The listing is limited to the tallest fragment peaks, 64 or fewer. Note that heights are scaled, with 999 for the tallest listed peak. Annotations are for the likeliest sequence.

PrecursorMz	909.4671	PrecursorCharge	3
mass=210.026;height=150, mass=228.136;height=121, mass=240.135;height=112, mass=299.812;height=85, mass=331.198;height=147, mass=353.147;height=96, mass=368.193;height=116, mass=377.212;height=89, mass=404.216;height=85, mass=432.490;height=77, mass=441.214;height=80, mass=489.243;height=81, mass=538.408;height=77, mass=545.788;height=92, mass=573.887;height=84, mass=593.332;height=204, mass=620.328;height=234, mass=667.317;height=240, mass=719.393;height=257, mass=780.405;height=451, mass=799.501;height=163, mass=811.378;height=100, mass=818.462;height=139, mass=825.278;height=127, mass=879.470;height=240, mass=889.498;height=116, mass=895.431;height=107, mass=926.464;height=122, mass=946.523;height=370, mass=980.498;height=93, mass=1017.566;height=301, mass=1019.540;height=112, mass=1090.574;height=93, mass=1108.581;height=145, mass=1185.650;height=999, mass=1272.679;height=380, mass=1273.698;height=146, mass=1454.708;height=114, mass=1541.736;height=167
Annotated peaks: [(620.328, "y6"), (719.393, "y7 +V"), (818.462, "y8 +V"), (889.498, "y9 +A"), (946.523, "y10 +G"), (1017.566, "y11 +A"), (1185.650, "y13 +PA"), (593.332, "y13^2+"), (1272.679, "y14 +S"), (667.317, "b7"), (780.405, "b8 +L"), (879.470, "b9 +V"), (1108.581, "b12 +GTA"), (1454.708, "b16"), (1541.736, "b17 +S"), (1019.540, "b11-18"), (1090.574, "b12-18"), (545.788, "b12-18^2+"), (811.378, "b18-17^2+"), (228.136, "internal GAV"), (240.135, "internal PAA"), (368.193, "internal PAAGA")]
Putative IDs: {"TVHSGNALVGTAAM[Oxidation]GASPAAGAVVSSADLK": "strong"}
PTMs: oxidation on M14; Calculated mass: 2725.3705 Da; Precursor mass error: +3.3 ppm; Cleavages seen: 12 of 29; Taxon: Chlamydomonas reinhardtii; Observed mass: 2725.379 Da

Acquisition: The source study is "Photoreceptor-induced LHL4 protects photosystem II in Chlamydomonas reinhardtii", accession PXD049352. Sampled organism(s): Chlamydomonas reinhardtii. The study examines how the LHC-like protein LHL4, induced by UV-B and blue light photoreceptor signalling in Chlamydomonas reinhardtii, protects photosystem II under light stress. Crosslinking mass spectrometry was applied to LHL4-containing blue native gel bands from thylakoids to map its interaction with monomeric photosystem II core complexes. Proteins were subjected to digestion with trypsin. Acquired on Orbitrap Exploris 480.